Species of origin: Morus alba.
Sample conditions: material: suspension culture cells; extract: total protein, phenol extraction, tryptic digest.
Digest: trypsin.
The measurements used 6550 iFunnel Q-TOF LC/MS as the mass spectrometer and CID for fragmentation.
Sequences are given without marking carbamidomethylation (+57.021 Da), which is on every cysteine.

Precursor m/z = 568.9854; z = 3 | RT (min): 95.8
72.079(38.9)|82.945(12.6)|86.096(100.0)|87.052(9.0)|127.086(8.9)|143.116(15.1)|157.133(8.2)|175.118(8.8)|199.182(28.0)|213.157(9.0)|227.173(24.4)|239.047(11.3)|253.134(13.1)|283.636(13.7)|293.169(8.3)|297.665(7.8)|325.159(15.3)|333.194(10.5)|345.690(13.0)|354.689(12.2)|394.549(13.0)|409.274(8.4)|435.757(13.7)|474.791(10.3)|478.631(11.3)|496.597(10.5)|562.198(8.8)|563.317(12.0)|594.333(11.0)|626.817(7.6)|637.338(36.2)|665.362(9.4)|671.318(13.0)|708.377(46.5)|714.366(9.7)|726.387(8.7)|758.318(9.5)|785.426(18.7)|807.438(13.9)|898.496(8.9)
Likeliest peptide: LIALDMGALVAGAK(carb)YR
Estimated confidence: 0.40
Peak annotations: 72.079 (Imm-V); 86.096 (Imm-L/I); 175.118 (y1); 199.182 (a2); 213.157 (internal-LV); 227.173 (b2); 354.689 (y6++); 563.317 (precursor-NH3+++); 637.338 (y5); 708.377 (y6); 714.366 (b7); 785.426 (b8); 807.438 (y7); 898.496 (b9)